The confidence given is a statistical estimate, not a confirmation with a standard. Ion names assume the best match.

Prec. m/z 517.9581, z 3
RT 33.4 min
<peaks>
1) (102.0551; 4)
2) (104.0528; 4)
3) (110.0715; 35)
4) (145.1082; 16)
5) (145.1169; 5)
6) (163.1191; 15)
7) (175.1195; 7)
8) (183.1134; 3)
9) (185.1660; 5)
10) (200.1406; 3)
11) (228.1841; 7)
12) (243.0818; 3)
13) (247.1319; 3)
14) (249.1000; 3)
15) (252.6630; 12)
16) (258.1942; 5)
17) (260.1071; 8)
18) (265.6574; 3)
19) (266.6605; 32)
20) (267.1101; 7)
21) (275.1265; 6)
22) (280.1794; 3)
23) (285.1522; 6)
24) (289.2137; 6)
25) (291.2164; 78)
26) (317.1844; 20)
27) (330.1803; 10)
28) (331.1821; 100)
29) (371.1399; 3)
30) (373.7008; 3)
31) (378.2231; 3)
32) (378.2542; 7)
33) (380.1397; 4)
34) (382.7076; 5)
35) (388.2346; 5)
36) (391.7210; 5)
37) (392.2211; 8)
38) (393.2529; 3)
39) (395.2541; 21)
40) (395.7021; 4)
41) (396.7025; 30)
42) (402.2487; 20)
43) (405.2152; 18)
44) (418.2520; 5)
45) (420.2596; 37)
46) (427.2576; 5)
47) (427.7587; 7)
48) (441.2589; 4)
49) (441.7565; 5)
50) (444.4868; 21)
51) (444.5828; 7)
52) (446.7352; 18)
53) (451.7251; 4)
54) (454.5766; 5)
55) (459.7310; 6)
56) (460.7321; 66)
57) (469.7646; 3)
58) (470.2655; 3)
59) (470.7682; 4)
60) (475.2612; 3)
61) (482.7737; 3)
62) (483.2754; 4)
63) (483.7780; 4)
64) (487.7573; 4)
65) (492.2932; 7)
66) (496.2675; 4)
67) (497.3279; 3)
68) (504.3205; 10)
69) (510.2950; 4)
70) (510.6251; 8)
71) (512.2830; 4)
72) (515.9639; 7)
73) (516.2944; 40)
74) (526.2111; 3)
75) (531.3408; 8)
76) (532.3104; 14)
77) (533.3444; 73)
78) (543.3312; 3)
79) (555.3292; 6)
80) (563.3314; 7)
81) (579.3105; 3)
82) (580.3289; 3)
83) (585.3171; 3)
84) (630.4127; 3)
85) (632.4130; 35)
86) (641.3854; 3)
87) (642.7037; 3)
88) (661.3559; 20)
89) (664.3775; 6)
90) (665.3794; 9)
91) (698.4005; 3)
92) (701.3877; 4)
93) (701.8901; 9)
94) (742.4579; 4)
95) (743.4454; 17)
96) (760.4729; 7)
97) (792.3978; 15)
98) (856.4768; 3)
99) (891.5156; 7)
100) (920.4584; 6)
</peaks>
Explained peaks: y1 +K[+144.1021] (291.2164), y2 +E (420.2596), y3 +L (533.3444), y4 +V (632.4130), y5 +Q (760.4729), y6 +M (891.5156), y8 2+ +HE (579.3105), b1 +[+144.1021]-I (258.1942), b2 +H (395.2541), b3 +H (532.3104), b3 2+ (266.6605), b4 +E (661.3559), b4 2+ (331.1821), b5 +M (792.3978), b5 2+ (396.7025), b6 +Q (920.4584), b6 2+ (460.7321), y2-H2O (402.2487), y5-H2O (742.4579), y5-NH3 (743.4454), b6-H2O 2+ (451.7251), a3 (504.3205), parent-NH3 3+ (512.2830), internal-HH-CO (247.1319), internal-HE-H2O (249.1000), internal-MQ (260.1071), internal-HE (267.1101), internal-HH (275.1265), internal-QVLE (470.2655), internal-HEMQ (526.2111), immonium E (102.0551), immonium M (104.0528), immonium H (110.0715), whole tag (145.1082)
Peptide matches:
1. [+144.1021]-IHHEMQVLEK[+144.1021], confident, 99%
Matched intensity: 62% | Backbone bonds with an ion: 9 of 9 | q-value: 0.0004

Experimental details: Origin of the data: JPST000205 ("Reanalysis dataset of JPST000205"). Sampled organism(s): Homo sapiens. Conditions of this sample: strain: HCT116; material: cells; health: colorectal cancer; itraq mix: metastatic clone (116, 117) vs non-metastatic parent clone (114, 115). The digestion used trypsin. Mass spectrometer used: LTQ Orbitrap Velos.